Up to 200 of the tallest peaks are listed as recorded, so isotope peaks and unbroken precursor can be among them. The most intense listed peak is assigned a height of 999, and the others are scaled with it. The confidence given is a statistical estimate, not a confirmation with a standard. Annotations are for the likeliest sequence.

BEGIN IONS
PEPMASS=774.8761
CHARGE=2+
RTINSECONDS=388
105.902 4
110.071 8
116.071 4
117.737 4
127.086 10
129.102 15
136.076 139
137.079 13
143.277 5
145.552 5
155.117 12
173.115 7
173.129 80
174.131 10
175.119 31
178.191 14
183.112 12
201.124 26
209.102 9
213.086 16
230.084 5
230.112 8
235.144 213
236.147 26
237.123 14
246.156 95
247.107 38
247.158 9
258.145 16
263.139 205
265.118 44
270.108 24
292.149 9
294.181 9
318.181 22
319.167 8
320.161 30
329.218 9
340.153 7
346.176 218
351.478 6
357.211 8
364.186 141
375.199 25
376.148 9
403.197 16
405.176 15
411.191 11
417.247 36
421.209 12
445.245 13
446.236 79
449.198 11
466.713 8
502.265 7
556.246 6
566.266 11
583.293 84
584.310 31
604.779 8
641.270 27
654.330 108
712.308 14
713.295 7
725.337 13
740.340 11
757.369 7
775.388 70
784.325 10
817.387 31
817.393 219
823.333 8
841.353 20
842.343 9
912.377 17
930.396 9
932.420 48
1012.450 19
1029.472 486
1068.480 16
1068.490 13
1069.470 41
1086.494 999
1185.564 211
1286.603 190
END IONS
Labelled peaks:
* 110.071 = immonium H
* 136.076 = immonium Y
* 137.079 = immonium Y M+1
* 173.129 = int TV-CO
* 174.131 = int TV-CO M+1
* 175.119 = y1
* 183.112 = int TV-H2O
* 201.124 = int TV
* 209.102 = int AH
* 213.086 = int PD
* 235.144 = a2
* 236.147 = a2 M+1
* 237.123 = int YT-CO
* 246.156 = y2
* 247.107 = int YT-H2O
* 247.158 = y2 M+1
* 258.145 = int TVG
* 263.139 = b2
* 265.118 = int YT
* 270.108 = int GPD
* 346.176 = b3-H2O
* 364.186 = b3
* 375.199 = y3
* 376.148 = int PDY
* 421.209 = int YTVG
* 445.245 = b4-H2O
* 446.236 = y4
* 466.713 = y8 2+
* 502.265 = b5-H2O
* 566.266 = y5-NH3
* 583.293 = y5
* 654.330 = y6
* 725.337 = y13 2+
* 817.393 = y7
* 932.420 = y8
* 1012.450 = y9-NH3
* 1029.472 = y9
* 1068.490 = y10-H2O
* 1069.470 = y10-NH3
* 1086.494 = y10
* 1185.564 = y11
* 1286.603 = y12
Interpretation: VYTVGPDYAHAEAR
Estimated confidence: 99%
Chemical formula: C69H101N19O22
Precursor mass error: +0.5 ppm
Share of listed intensity explained: 87%
Bonds covered: 13 of 13
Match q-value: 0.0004
Precursor neutral mass: 1547.738 Da
Order taken from the database: none

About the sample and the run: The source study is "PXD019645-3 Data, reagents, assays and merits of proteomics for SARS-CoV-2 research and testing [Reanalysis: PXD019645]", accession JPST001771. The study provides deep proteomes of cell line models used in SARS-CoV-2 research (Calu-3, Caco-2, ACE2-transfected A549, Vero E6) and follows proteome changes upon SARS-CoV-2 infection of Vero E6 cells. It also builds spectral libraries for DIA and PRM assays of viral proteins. Experimental condition: material: cells. Enzyme: trypsin. Data were collected on Orbitrap Fusion Lumos.